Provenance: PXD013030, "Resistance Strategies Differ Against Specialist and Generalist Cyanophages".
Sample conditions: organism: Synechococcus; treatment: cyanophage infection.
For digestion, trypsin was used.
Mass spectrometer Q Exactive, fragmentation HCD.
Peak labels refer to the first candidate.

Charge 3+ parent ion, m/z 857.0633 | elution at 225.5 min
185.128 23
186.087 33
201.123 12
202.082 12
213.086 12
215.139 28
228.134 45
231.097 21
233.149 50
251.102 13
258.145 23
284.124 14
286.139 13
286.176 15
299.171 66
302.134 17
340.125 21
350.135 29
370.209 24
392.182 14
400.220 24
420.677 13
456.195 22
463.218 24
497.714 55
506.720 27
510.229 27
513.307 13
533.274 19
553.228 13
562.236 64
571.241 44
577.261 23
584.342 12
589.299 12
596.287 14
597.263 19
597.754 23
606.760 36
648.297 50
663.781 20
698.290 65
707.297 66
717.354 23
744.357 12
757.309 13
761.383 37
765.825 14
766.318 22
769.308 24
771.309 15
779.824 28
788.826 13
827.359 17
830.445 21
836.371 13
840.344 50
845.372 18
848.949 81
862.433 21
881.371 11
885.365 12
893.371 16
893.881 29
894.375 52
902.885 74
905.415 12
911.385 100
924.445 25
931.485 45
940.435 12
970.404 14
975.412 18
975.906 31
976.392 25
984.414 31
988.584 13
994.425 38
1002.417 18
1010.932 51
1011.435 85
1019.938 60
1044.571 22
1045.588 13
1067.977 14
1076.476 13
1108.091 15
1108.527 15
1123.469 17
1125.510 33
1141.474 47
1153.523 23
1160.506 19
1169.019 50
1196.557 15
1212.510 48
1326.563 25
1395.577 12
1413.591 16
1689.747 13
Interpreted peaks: 185.128 = int AI, 186.087 = int AN, 201.123 = int LS, 202.082 = int NS, 213.086 = int TE-H2O, 215.139 = y2-H2O, 228.134 = int IN, 231.097 = int TE, 233.149 = y2, 251.102 = int SY, 258.145 = int GLS, 284.124 = int ATE-H2O, 286.176 = y3-H2O, 299.171 = int AIN, 302.134 = int ATE, 340.125 = b3, 350.135 = int DYA, 370.209 = int AINA, 392.182 = int YID, 400.220 = y4-H2O, 420.677 = b9++, 456.195 = b10++, 463.218 = int IDYA, 497.714 = b11-H2O++, 506.720 = b11++, 510.229 = b5, 513.307 = y5-H2O, 562.236 = b12-H2O++, 571.241 = b12++, 584.342 = y6-H2O, 597.263 = b6, 597.754 = b13-H2O++, 606.760 = b13++, 663.781 = b14++, 698.290 = b15-H2O++, 707.297 = b15++, 769.308 = b8, 779.824 = b16-H2O++, 788.826 = b16++, 836.371 = b17-H2O++, 840.344 = b9, 845.372 = b17++, 862.433 = y8-H2O, 893.371 = b10-H2O, 893.881 = b18-H2O++, 894.375 = b18-H2O++ iso1, 902.885 = b18++, 911.385 = b10, 975.412 = b19-H2O++, 975.906 = b19-NH3++, 984.414 = b19++, 994.425 = b11-H2O, 1010.932 = b20-H2O++, 1011.435 = b20-H2O++ iso1, 1019.938 = b20++, 1076.476 = b21++, 1123.469 = b12-H2O, 1141.474 = b12, 1160.506 = b23-NH3++, 1169.019 = b23++, 1212.510 = b13, 1326.563 = b14, 1395.577 = b15-H2O, 1413.591 = b15, 1689.747 = b17
Proposed peptides:
  SN[Deamidated]HGLSGDAATEANSYIDYAINALT (90%)
Modifications: deamidation on N2; Calculated mass: 2568.1616 Da; Intensity explained: 73%; Precursor neutral mass: 2568.168 Da; Order not fixed by the main ion series: S1-H3, G4-L5, G7-D8, N22-A23, L24-T25